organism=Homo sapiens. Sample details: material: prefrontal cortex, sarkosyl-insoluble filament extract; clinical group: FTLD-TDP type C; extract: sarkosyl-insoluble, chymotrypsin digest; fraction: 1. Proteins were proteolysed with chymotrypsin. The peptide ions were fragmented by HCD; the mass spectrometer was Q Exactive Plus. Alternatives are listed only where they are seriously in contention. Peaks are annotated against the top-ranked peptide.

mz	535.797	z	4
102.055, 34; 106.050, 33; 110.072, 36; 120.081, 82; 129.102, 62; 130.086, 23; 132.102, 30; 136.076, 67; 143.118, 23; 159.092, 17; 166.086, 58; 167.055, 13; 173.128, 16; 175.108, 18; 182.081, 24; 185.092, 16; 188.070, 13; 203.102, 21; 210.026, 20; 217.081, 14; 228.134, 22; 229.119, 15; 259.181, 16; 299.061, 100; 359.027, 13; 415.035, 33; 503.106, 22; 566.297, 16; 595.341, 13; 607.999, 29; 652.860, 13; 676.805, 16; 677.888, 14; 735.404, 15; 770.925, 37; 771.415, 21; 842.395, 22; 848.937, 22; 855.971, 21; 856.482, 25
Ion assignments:
ion	m/z
y1	166.09
y11^2+	677.89
y12^2+	735.40
y13^2+	770.93
y15^2+	855.97
b2	203.10
b2-18	185.09
a2	175.11
F immonium	120.08
Y immonium	136.08
Best match: TTVQGIADDYDKKKLVKAF
Est. probability: 90%
Cleavages seen: 6 of 18
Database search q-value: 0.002
Neutral mass: 2139.159 Da
Residues whose order the peaks leave open: V3-Q4, G5-I6, D9-A18